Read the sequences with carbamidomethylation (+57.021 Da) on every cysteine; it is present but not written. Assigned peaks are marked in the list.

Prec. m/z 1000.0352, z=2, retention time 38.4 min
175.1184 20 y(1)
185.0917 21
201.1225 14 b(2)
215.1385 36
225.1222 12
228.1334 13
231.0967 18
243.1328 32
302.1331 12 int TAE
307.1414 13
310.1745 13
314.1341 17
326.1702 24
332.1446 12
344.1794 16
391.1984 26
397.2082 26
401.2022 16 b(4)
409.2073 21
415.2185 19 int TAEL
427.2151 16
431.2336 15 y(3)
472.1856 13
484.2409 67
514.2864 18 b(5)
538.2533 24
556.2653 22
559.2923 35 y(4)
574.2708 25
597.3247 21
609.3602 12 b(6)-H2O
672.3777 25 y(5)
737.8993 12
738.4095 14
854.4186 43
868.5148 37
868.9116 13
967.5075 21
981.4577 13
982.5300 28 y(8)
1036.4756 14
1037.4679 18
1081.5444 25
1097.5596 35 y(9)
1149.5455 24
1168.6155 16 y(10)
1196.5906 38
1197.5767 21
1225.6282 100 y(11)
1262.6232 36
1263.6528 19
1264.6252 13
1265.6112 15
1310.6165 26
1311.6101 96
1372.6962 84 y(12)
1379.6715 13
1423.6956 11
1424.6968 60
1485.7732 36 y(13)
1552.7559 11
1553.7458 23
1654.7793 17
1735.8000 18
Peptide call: VTAELLFGADNPVIQQQR
P(correct): 0.99
Monoisotopic mass: 1998.0534 Da; Matched intensity: 30%; Bonds covered: 12 of 17; Measured neutral mass: 1998.056 Da; Stretches of unproven order: V1-T2, A3-E4, N11-V13
Further peaks fit a co-eluting peptide: ELTTEIDNNIEQISSYK, 2+, precursor 998.99. Ions: b(2) 243.1328 | y(2) 310.1745 | b(3) 344.1794 | y(3) 397.2082 | y(4) 484.2409 | b(5) 574.2708 | y(5) 597.3247 | y(7) 854.4186 | y(8) 967.5075 | y(9) 1081.5444 | y(11) 1310.6165 | y(12) 1423.6956

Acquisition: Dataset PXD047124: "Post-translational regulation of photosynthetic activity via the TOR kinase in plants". In terms of species, the sample is from Nicotiana benthamiana. Recorded for this sample: material: leaf; treatment: biotin labelling; time: 2 h; extract: streptavidin enrichment of biotinylated proteins. Proteolysis: trypsin. Acquisition: HCD on Q Exactive.